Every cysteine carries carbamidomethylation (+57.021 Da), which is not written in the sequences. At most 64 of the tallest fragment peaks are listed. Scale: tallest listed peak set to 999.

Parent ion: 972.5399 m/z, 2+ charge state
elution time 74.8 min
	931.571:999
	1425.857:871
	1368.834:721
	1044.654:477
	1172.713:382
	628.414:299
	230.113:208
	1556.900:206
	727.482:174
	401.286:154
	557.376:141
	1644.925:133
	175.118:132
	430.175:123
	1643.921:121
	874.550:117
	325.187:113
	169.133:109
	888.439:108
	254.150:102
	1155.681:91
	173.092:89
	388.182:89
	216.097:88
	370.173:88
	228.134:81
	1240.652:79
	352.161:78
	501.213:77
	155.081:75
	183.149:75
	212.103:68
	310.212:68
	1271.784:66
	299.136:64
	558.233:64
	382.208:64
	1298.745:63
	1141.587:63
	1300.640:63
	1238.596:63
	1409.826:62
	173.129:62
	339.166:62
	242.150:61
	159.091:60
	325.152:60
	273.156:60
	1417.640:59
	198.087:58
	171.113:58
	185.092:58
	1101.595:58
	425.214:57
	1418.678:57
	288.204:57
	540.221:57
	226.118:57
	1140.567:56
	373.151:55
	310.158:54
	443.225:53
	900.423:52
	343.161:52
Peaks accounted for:
y1+ +R	175.118
y2+ +L	288.204
y3+ +I	401.286
y5+ +GV	557.376
y6+ +A	628.414
y7+ +V	727.482
y8+ +F	874.550
y9+ +G	931.571
y10+ +L	1044.654
y11+ +Q	1172.713
y12+ +V	1271.784
y13+ +P	1368.834
y14+ +G	1425.857
y15+ +M	1556.900
y16+ +S	1643.921
b2+ +TA	173.092
b3+ +G	230.113
b5+ +AS	388.182
b10+	900.423
y11-NH3+	1155.681
b2-H2O+	155.081
b3-H2O+	212.103
b5-H2O+	370.173
b6-H2O+	501.213
b7-H2O+	558.233
internal LG	171.113
internal GAS-H2O	198.087
internal GAS	216.097
internal VQ	228.134
internal QL	242.150
internal GPV	254.150
internal PVQ	325.187
internal SMGP	373.151
internal GPVQ	382.208
y16+ iso1	1644.925
Possible sequences: {"TAGASMGPVQLGFVAGVILR": "99%"}
PTMs: none | Chemical formula: C87H146N24O24S | Error: -0.5 ppm | Cleavages seen: 17 of 19 | Protein: V-type proton ATPase subunit a (Vha100-1, Q8IML3) | Position in protein: 164-183 | Organism: Drosophila melanogaster

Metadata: Organism of origin: Drosophila melanogaster. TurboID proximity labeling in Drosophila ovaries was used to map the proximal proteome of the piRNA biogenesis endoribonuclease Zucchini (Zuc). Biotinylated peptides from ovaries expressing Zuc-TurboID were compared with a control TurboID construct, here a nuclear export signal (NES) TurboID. The sample: material: ovary; genotype: transgenic Zucchini-TurboID; treatment: bait: Zucchini-TurboID; extract: streptavidin-enriched biotinylated peptides. The proteins underwent trypsin digestion. Data were collected with HCD fragmentation on Orbitrap Eclipse.